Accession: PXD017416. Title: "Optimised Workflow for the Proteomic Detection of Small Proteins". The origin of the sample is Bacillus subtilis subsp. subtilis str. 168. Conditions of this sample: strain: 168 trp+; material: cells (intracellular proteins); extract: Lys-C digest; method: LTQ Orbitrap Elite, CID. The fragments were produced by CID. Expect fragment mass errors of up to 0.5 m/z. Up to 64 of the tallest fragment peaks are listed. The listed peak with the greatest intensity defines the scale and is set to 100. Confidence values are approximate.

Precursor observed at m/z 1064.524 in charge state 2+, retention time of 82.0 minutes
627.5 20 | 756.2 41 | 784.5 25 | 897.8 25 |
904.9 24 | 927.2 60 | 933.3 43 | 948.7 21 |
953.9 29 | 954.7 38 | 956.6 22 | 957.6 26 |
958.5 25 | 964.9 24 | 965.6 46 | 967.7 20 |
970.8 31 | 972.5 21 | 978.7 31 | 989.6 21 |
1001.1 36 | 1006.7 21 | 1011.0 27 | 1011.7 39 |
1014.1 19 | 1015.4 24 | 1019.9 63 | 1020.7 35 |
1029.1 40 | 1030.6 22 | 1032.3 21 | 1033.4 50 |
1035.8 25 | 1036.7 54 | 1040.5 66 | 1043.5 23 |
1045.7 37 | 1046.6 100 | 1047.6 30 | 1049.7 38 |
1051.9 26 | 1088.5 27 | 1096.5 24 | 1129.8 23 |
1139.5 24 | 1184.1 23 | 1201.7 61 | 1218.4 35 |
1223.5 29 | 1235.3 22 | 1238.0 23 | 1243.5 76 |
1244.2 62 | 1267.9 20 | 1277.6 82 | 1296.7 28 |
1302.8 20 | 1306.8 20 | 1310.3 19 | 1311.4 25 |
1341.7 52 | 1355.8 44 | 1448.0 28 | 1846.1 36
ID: DAVFNIISEVITGDNASVTY (85%)
Chemical formula: C94H146N22O34 | Backbone bonds with an ion: 6 of 19 | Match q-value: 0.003 | Protein match: Iron-sulfur cluster assembly protein SufD (sufD, O32165) | Neutral mass: 2127.033 Da | Cleavage: one end was not made by the enzyme | Order not fixed by the main ion series: D1-I7, S8-E9, G13-V18, T19-Y20
What each peak is:
y9 927.2
b9-NH3 972.5
b9 989.6
y10 1040.5
b10 1088.5
y11 1139.5
b11 1201.7
b12 1302.8
b13-H2O 1341.7
y13 1355.8
b18 1846.1